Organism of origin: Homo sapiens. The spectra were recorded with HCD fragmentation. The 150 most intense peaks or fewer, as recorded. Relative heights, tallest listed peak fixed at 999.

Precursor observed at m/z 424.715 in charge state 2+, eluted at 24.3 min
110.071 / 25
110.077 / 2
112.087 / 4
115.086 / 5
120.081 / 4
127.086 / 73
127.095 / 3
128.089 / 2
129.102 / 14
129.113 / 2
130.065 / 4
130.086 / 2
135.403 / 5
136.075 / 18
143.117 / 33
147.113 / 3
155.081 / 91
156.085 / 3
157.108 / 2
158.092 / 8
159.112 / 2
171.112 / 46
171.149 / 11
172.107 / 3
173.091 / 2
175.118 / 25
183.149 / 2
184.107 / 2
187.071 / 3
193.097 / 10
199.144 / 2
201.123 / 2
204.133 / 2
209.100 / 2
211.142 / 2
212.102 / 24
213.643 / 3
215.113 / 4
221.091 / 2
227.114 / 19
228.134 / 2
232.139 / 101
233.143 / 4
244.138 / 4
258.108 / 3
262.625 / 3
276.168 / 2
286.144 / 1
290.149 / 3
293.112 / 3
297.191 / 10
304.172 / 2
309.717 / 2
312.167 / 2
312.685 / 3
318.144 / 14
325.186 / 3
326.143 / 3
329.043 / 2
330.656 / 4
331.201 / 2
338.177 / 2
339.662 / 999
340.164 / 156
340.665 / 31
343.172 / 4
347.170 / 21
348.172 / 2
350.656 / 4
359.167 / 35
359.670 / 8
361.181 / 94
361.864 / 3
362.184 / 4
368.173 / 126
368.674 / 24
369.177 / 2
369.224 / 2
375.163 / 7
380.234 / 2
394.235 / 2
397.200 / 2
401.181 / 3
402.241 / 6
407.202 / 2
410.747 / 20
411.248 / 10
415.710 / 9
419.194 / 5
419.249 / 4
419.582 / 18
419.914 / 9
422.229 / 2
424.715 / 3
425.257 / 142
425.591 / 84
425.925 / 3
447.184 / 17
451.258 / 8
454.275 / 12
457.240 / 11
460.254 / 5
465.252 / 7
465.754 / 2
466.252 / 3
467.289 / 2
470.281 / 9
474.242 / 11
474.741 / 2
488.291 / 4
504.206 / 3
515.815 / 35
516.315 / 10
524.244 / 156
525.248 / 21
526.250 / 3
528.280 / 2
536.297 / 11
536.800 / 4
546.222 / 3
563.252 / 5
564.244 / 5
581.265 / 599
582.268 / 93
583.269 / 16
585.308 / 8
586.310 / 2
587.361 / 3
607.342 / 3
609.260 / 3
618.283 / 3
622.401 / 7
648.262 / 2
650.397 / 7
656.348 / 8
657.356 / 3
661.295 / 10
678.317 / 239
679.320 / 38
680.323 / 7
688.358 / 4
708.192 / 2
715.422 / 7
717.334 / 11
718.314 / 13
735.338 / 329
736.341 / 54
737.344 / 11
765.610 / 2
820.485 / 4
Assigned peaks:
112.087	immonium R-NH3
127.086	internal GP-CO
128.089	internal GP-CO iso1
129.113	immonium R
136.075	immonium Y
143.117	a2
155.081	internal GP
156.085	internal GP iso1
157.108	y1-H2O
158.092	y1-NH3
171.112	b2
175.118	y1
187.071	internal EG
193.097	internal GY-CO
212.102	internal GPG
215.113	y2-NH3
221.091	internal GY
232.139	y2
233.143	y2 iso1
262.625	y4(2+)
293.112	internal YE
297.191	a4
318.144	internal PGY
325.186	b4
330.656	y6-H2O(2+)
339.662	y6(2+)
340.164	y6(2+) iso1
340.665	y6(2+) iso2
343.172	y3-H2O
359.167	y7-H2O(2+)
359.670	y7-H2O(2+) iso1
361.181	y3
362.184	y3 iso1
368.173	y7(2+)
368.674	y7(2+) iso1
369.177	y7(2+) iso2
375.163	internal GPGY
415.710	parent-H2O(2+)
424.715	parent(2+)
447.184	internal PGYE
504.206	internal PGYEG
524.244	y4
525.248	y4 iso1
526.250	y4 iso2
563.252	y5-H2O
564.244	y5-NH3
581.265	y5
582.268	y5 iso1
583.269	y5 iso2
661.295	y6-NH3
678.317	y6
679.320	y6 iso1
680.323	y6 iso2
717.334	y7-H2O
718.314	y7-NH3
735.338	y7
736.341	y7 iso1
737.344	y7 iso2
Suggested sequence: LGPGYEGR - 99%
Modified residues: none
Matched intensity: 84%
Backbone bonds with an ion: 7 of 7
Protein: Immunoglobulin superfamily member 8 (IGSF8, Q969P0)
Residues: 370-377
Species: Homo sapiens
Order taken from the database: none